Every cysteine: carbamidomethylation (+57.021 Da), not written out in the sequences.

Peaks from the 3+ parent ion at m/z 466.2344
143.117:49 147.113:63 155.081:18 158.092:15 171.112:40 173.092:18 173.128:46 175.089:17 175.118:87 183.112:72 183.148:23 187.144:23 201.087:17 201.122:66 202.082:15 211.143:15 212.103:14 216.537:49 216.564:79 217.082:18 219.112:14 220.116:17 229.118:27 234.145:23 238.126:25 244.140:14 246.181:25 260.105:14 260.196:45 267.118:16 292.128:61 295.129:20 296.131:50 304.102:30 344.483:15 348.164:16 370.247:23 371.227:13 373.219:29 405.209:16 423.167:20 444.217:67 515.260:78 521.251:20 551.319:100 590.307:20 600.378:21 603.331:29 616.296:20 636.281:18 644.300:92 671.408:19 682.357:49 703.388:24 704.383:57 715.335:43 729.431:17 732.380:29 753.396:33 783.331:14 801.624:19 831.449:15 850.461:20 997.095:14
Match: SRAEAEAMYQIK
Confidence: confident
Close rivals: n/a
Chemical formula: C59H97N17O20S; Precursor error: -0.2 ppm; Intensity explained: 32%; Bonds covered: 9 of 11; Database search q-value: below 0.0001; Measured neutral mass: 1395.681 Da; Order taken from the database: S1-R2, Y9-Q10
Annotated peaks: 147.11 [y1], 158.09 [b3^2], 244.14 [b2], 260.20 [y2], 370.25 [y3-H2O], 371.23 [y3-NH3], 405.21 [internal YQI], 423.17 [internal MYQ], 444.22 [b4], 515.26 [b5], 551.32 [y4], 644.30 [b6], 682.36 [y5], 715.34 [b7], 753.40 [y6]

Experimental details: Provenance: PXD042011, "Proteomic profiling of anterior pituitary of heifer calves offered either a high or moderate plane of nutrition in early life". The sample analysed here came from Bos taurus. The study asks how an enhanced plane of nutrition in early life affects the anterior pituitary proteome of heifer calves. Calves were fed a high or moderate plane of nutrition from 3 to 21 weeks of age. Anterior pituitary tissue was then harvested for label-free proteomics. The digesting enzyme was trypsin. Measured on Q Exactive HF (HCD).